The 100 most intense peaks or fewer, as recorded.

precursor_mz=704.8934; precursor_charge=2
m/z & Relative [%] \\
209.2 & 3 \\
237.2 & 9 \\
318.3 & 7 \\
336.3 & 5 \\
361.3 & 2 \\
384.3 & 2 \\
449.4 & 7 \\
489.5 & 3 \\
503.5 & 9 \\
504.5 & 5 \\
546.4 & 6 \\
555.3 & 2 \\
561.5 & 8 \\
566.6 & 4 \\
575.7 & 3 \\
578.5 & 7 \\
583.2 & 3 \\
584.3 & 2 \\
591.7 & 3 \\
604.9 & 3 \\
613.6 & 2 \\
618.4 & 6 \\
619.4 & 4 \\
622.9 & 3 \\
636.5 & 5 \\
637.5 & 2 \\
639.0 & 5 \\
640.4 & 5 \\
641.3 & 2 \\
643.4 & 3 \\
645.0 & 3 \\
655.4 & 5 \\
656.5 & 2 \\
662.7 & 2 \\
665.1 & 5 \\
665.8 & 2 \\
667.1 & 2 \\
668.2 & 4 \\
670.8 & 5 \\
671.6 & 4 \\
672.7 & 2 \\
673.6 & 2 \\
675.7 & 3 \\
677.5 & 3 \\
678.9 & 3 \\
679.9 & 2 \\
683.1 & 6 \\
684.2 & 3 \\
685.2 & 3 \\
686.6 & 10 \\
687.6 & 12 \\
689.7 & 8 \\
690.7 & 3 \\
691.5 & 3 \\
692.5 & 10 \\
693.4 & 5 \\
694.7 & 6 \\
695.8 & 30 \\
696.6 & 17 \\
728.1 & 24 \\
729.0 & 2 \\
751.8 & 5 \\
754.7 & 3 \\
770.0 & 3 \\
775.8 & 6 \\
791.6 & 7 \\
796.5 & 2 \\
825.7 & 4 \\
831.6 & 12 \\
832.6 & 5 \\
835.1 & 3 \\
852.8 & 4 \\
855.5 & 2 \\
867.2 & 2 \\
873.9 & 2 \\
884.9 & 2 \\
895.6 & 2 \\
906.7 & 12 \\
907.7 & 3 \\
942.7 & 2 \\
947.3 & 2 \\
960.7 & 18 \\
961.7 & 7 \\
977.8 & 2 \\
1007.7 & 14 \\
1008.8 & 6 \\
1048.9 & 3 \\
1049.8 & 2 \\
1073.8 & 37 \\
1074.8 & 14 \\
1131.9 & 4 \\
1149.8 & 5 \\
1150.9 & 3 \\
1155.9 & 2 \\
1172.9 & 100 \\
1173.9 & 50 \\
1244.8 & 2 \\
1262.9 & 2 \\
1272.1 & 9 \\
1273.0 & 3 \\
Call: HVVLENVDAATIK - 99%
Molecular formula: C62H105N17O20 | Theoretical neutral mass: 1407.7722 Da | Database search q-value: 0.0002
Interpreted peaks: 237.2 -> b2; 318.3 -> b3-H2O; 336.3 -> b3; 361.3 -> y3; 449.4 -> b4; 503.5 -> y5; 578.5 -> b5; 618.4 -> y6; 692.5 -> b6; 693.4 -> b6 M+1; 695.8 -> precursor-H2O²⁺; 791.6 -> b7; 831.6 -> y8; 832.6 -> y8 M+1; 906.7 -> b8; 907.7 -> b8 M+1; 942.7 -> y9-H2O; 960.7 -> y9; 961.7 -> y9 M+1; 977.8 -> b9; 1073.8 -> y10; 1074.8 -> y10 M+1; 1149.8 -> b11; 1150.9 -> b11 M+1; 1172.9 -> y11; 1173.9 -> y11 M+1; 1244.8 -> b12-H2O; 1262.9 -> b12; 1272.1 -> y12; 1273.0 -> y12 M+1

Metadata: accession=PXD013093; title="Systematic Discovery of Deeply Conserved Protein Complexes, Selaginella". Species sampled: Selaginella moellendorffii. Sample details: run type: fraction series; material: green tissue; extract: native protein extract, size exclusion chromatography; fraction: SEC fraction 05. The digest was prepared with trypsin. Tandem mass spectra were obtained on Orbitrap Fusion Lumos. Expect fragment mass errors of up to 0.5 m/z.